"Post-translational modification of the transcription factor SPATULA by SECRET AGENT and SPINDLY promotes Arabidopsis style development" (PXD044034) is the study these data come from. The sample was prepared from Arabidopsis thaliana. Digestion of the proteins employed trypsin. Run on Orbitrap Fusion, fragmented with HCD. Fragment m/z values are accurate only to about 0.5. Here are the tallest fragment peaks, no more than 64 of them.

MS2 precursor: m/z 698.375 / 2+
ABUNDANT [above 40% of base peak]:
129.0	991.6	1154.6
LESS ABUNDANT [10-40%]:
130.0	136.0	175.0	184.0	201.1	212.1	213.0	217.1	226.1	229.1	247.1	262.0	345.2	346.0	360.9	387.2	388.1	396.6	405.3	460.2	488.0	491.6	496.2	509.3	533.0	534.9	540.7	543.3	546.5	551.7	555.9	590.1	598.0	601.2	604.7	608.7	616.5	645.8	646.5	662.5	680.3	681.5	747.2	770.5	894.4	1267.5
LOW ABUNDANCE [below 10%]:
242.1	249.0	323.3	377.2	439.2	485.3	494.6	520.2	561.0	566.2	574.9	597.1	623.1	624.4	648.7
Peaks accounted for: 175.0 = y(1) +R | 345.2 = y(3) +AV | 460.2 = y(4) +D | 646.5 = y(5) +W | 747.2 = y(6) +T | 894.4 = y(7) +F | 991.6 = y(8) +P | 1154.6 = y(9) +Y | 1267.5 = y(10) +L | 242.1 = b(2) +KL | 405.3 = b(3) +Y | 387.2 = b(3)-18 | 485.3 = b(4)-17 | 377.2 = a(3) | 136.0 = imm. Y
Plausible peptides: {"KLYPFTWDAVR": 0.99}
PTMs: none
Formula: C68H98N16O16
Theoretical neutral mass: 1394.7347 Da
Explained intensity: 33%
Backbone bonds with an ion: 9 of 10
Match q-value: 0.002
Protein: Maltose/maltodextrin-binding periplasmic protein (malE, P0AEX9)
Residues: 114-124
Taxon: Escherichia coli
Measured neutral mass: 1394.735 Da
Termini: one end was not made by the enzyme